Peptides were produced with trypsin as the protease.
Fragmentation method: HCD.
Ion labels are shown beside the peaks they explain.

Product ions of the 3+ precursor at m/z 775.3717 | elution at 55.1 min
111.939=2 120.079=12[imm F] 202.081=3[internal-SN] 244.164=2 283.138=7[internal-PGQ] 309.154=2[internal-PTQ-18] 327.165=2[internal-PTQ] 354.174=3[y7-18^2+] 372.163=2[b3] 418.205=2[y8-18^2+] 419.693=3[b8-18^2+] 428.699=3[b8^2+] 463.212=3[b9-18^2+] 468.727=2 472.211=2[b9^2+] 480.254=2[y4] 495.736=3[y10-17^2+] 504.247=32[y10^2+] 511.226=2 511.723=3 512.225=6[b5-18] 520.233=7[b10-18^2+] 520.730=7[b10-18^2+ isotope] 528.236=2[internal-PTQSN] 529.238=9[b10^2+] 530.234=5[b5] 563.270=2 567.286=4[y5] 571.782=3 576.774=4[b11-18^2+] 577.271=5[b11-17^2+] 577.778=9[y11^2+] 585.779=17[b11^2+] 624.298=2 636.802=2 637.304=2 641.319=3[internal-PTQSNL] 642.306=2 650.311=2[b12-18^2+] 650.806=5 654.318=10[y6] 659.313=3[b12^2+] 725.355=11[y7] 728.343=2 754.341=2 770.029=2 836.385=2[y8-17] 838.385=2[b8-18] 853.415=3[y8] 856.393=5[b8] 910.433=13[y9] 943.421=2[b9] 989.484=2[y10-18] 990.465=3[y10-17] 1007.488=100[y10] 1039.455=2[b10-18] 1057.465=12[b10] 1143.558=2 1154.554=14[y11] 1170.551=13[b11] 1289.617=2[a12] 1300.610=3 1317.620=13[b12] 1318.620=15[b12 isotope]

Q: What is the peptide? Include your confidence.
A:
1. FSHSAPTQSNLFPGQASSAFSR (prob. 99%)

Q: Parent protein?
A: RNA polymerase II degradation factor 1 (Rt10032_c02g1048, A0A511K9K8, Rhodotorula toruloides), residues 563 to 584 (shared; other genes: 1).

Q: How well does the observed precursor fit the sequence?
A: By calculation the m/z is 775.3733, which means an error of -2.1 ppm.

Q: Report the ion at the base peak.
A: m/z 1007.488 is due to y10, that is, the last 10 residues (PGQASSAFSR), charge 1+.

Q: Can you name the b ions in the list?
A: b3, b5, b8, b9, b10, b11 and b12.